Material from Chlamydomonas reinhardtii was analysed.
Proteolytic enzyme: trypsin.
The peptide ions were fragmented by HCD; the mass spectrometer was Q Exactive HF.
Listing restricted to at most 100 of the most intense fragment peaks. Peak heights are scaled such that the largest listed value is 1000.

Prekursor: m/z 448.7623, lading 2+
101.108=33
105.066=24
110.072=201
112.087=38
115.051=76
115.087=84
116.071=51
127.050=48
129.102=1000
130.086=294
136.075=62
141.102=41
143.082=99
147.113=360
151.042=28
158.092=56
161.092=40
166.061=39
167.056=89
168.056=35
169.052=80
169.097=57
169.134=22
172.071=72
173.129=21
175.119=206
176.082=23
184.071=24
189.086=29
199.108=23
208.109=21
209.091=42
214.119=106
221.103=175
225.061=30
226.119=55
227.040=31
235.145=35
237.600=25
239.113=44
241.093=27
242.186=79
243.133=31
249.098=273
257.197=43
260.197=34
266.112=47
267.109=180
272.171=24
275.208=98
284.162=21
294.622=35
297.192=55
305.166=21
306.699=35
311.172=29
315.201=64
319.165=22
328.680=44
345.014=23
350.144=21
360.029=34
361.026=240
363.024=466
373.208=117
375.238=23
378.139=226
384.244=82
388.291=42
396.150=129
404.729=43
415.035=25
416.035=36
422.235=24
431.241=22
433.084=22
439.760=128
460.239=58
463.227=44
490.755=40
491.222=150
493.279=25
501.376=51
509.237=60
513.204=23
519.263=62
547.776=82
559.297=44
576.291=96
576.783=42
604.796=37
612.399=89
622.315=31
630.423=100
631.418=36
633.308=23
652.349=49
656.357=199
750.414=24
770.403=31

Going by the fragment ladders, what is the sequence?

Precursor m/z = 448.7623, charge = 2+, neutral mass = 895.510 Da.

Reading from the C-terminal end, the y series starts at water plus a proton (19.018):
y1 147.113: +128.095 = K
y2 275.208: +128.095 = K
y3 388.291: +113.083 = L/I
y4 501.376: +113.085 = L/I
y5 630.423: +129.047 = E
From the final y ion to the full peptide (MH+): 266.09 = possibly E + H (order not shown)

With a proton (1.007) as the starting point, the b ladder from the N-terminus reads:
b2 267.109: +266.102 = possibly E + H (order not shown)
b3 396.150: +129.041 = E
b4 509.237: +113.087 = L/I
b5 622.315: +113.078 = L/I
b6 750.414: +128.099 = K
MH+ less water exceeds the last b ion by 128.09, corresponding to K

Combined: {266.102}ELLKK. These steps give only the mass of each gap. Leu and Ile weigh the same, so both are written L.

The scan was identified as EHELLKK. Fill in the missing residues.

EH accounts for the 266.102 gap (calc. 266.102).
Its calculated mass is 895.513 Da, and the precursor gives 895.510.

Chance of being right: 90%
Fragment annotation: 101.11 -> imm(K); 110.07 -> imm(H); 129.10 -> y1-H2O; 130.09 -> y1-NH3; 147.11 -> y1; 239.11 -> a2; 249.10 -> b2-H2O; 257.20 -> y2-H2O; 267.11 -> b2; 275.21 -> y2; 375.24 -> y6-H2O^2+; 378.14 -> b3-H2O; 384.24 -> y6^2+; 388.29 -> y3; 396.15 -> b3; 439.76 -> precursor-H2O^2+; 491.22 -> b4-H2O; 493.28 -> int(HELL); 501.38 -> y4; 509.24 -> b4; 622.32 -> b5; 630.42 -> y5; 750.41 -> b6